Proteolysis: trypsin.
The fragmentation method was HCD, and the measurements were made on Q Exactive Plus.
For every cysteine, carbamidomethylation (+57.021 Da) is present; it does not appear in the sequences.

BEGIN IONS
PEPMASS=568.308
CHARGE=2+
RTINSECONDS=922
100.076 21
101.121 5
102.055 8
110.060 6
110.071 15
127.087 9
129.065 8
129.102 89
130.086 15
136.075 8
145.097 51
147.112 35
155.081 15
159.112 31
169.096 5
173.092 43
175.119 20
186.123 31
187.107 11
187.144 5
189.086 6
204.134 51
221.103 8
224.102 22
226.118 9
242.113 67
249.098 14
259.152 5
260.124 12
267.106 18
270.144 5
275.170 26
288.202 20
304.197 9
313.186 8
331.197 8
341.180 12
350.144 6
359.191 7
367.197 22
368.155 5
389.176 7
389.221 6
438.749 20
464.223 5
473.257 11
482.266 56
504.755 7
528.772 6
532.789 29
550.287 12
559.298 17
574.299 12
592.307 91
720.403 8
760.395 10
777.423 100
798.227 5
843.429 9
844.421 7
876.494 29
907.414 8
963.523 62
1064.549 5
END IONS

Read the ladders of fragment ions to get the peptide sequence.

The 2+ precursor at m/z 568.308 corresponds to a neutral mass of 1134.601 Da.

Beginning at water plus a proton (19.018), read the y ions from the C-terminus:
y1 147.112: +128.094 = K
y2 204.134: +57.022 = G
y3 367.197: +163.063 = Y
y5 592.307: +225.110 = possibly P + Q
y6 720.403: +128.096 = K
y7 777.423: +57.020 = G
y8 876.494: +99.071 = V
y9 963.523: +87.029 = S
Last y ion to whole peptide (MH+): 172.09 = possibly A + T

b series read N-terminus first; origin at a proton (1.007):
b2 173.092: +172.085 = possibly A + T
b3 260.124: +87.032 = S
b4 359.191: +99.067 = V

Partial sequence: [gap 172.085]SVGK[gap 225.110]YGK.

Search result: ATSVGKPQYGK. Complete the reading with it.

The gap of 172.085 is AT, calculated 172.085.
The gap of 225.110 is PQ, calculated 225.111.
The peptide's calculated mass is 1134.603 Da.

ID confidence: confident, 99%
Fragment annotation:
m/z 777.423: y7
m/z 592.307: y5
m/z 129.102: y1-18
m/z 242.113: b3-18
m/z 963.523: y9
m/z 482.266: y9(2+)
m/z 145.097: a2
m/z 204.134: y2
m/z 173.092: b2
m/z 147.112: y1
m/z 186.123: y2-18
m/z 876.494: y8
m/z 532.789: y10(2+)
m/z 367.197: y3
m/z 438.749: y8(2+)
m/z 559.298: p-18(2+)
m/z 155.081: b2-18
m/z 130.086: y1-17
m/z 260.124: b3
m/z 341.180: b4-18
m/z 187.107: y2-17
m/z 473.257: y9-18(2+)
m/z 760.395: y7-17
m/z 226.118: internal PQ
m/z 331.197: a4
m/z 720.403: y6
m/z 136.075: imm. Y
m/z 359.191: b4
m/z 189.086: internal TS